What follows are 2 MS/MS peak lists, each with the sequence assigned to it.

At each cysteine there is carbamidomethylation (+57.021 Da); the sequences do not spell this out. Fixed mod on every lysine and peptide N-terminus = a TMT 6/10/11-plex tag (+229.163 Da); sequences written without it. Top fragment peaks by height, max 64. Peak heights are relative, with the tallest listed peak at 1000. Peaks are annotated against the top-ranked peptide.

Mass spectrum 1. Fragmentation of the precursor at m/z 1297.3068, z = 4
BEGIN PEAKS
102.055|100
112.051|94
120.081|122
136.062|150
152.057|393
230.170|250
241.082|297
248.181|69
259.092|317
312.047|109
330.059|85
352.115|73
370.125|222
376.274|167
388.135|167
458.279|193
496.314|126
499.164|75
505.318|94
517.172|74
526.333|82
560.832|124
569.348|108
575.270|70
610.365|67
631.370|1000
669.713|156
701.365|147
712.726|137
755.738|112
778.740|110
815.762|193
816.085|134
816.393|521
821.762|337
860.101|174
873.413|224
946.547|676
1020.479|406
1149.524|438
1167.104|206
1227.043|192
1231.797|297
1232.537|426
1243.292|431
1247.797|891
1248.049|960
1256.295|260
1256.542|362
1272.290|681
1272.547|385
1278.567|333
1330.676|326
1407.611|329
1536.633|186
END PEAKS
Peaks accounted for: 102.06 = imm. E, 120.08 = imm. F, 230.17 = whole tag, 241.08 = EE-H2O internal, 259.09 = EE internal, 370.13 = EEE-H2O internal, 376.27 = y1, 388.14 = EEE internal, 458.28 = b2, 496.31 = y4^2, 505.32 = y2, 526.33 = y7^3, 560.83 = y5^2, 569.35 = y8^3, 610.37 = y6^2, 631.37 = y10^3, 669.71 = y11^3, 701.37 = b4, 712.73 = y12^3, 755.74 = y13^3, 816.39 = b5, 873.41 = b6, 946.55 = y10^2, 1020.48 = b7, 1149.52 = b8, 1272.55 = parent-H3PO4^4, 1278.57 = b9, 1407.61 = b10
Best hit: LDNEDGFEEEEEEEEEM(ox)T(ph)DES(ph)EEDGEEKVEKEEK as its M+1 isotope - secure
Theoretical neutral mass: 5184.1761 Da
Matched intensity: 50%
Cleavages seen: 19 of 33
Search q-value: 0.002
Measured neutral mass: 5185.198 Da (M+1 peak)

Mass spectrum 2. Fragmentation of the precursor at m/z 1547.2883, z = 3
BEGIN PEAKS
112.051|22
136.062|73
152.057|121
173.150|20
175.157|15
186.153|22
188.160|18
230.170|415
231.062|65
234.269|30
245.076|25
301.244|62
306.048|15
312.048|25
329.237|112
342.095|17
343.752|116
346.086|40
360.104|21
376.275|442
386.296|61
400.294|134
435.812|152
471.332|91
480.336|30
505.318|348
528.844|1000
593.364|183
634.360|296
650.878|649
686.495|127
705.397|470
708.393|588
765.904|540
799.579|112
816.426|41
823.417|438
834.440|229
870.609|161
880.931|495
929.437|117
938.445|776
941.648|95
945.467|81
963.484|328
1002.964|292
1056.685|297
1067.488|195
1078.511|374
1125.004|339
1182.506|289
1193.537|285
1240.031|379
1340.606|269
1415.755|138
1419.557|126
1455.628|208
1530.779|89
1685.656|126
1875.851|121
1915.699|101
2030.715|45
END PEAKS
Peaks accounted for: 230.17 = whole tag, 231.06 = DD internal, 245.08 = DE internal, 301.24 = a1, 329.24 = b1, 342.10 = DED-H2O internal, 343.75 = b2^2, 346.09 = DDD internal, 360.10 = DED internal, 376.28 = y1, 400.29 = b3^2, 435.81 = b4^2, 471.33 = b5^2, 505.32 = y2, 528.84 = b6^2, 593.36 = b7^2, 634.36 = y3, 650.88 = b8^2, 686.50 = b2, 705.40 = y4, 708.39 = b9^2, 765.90 = b10^2, 799.58 = b3, 816.43 = y5-H2O, 823.42 = b11^2, 834.44 = y5, 870.61 = b4, 880.93 = b12^2, 929.44 = b13-H2O^2, 938.45 = b13^2, 941.65 = b5, 945.47 = y6-H2O, 963.48 = y6, 1002.96 = b14^2, 1056.69 = b6, 1067.49 = b15^2, 1078.51 = y7, 1125.00 = b16^2, 1182.51 = b17^2, 1193.54 = y8, 1240.03 = b18^2, 1340.61 = y9, 1419.56 = b21^2, 1455.63 = y10
Best hit: VKLAADEDDDDDDEEDDDEDDDDDDFDDEEAEEK as its M+2 isotope - secure
Theoretical neutral mass: 4636.8472 Da
Matched intensity: 92%
Cleavages seen: 29 of 33
Measured neutral mass: 4638.843 Da (M+2 peak)

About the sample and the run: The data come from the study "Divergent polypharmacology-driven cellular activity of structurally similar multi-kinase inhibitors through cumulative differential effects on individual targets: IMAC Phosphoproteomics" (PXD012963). Source species: Homo sapiens. The study compares two structurally related multi-kinase inhibitors, foretinib and cabozantinib, in lung cancer cells to explain their different anticancer activity. This dataset holds IMAC phosphoproteomics of H1155 cells treated with either drug or DMSO in duplicate, with all six samples combined in one TMT 6-plex pool and split into fractions. H1155 cells treated 3 h with 1 µM drug or DMSO; TMT 6-plex labelling, basic pH reversed-phase fractionation into 12 fractions, IMAC phosphopeptide enrichment; nano C18 LC, 120 min gradient, Q Exactive Plus data-dependent MS/MS. Proteolytic enzyme: trypsin.